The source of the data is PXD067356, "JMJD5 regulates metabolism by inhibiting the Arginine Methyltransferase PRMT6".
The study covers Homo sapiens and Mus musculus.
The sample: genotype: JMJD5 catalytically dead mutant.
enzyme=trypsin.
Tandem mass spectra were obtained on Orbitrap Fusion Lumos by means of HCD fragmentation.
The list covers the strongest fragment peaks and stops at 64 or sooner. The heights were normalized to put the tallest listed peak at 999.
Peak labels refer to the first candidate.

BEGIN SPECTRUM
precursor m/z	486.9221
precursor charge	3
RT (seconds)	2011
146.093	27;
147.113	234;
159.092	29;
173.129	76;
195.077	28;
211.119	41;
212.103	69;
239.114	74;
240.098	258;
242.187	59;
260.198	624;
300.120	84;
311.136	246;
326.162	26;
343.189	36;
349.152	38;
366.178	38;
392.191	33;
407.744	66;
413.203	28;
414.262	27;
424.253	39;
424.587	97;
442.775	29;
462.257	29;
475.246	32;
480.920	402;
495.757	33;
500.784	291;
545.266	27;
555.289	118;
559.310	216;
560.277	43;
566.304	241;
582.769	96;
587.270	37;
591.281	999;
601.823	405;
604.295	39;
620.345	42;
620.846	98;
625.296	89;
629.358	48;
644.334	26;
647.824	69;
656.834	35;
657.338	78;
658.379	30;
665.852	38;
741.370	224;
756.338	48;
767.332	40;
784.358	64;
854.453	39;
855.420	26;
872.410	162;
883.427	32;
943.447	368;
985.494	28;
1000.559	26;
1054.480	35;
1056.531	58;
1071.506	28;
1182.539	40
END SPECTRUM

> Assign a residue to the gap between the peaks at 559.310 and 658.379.
Observed difference: 99.069. Matching residue: valine (V). Residue mass: 99.068.

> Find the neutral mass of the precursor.
1457.744 Da, found by subtracting 1.00728 from the m/z and multiplying the difference by 3.

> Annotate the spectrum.
- y1 +K, 147.113
- y2 +L, 260.198
- y4 +SD, 462.257
- y5 +P, 559.310
- y6 +V, 658.379
- y7^2 +R, 407.744
- y8 +W, 1000.559
- y8^2, 500.784
- y9^2 +M, 566.304
- y10^2 +A, 601.823
- y11^2 +Q, 665.852
- b11^2, 656.834
- y2-H2O, 242.187
- y11-NH3^2, 657.338
- b2-H2O, 239.114
- b2-NH3, 240.098
- b3-NH3, 311.136
- b6-NH3, 784.358
- b6-H2O^2, 392.191
- b7-NH3, 883.427
- b10-NH3, 1182.539
- b10-H2O^2, 591.281
- b11-H2O^2, 647.824
- parent-H2O^3, 480.920
- internal PSD, 300.120
- internal WR, 343.189
- internal PSDL, 413.203
- internal AMWR, 545.266
- immonium W, 159.092

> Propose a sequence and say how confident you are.
QQAMWRVPSDLK
Match confidence: near certain, 99%
Competing matches: none in contention

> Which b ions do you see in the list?
b11.

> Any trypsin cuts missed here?
Missed after R6; count 1.

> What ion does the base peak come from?
m/z 591.281: b10-H2O^2, the first 10 residues (QQAMWRVPSD), charge 2+ after loss of water.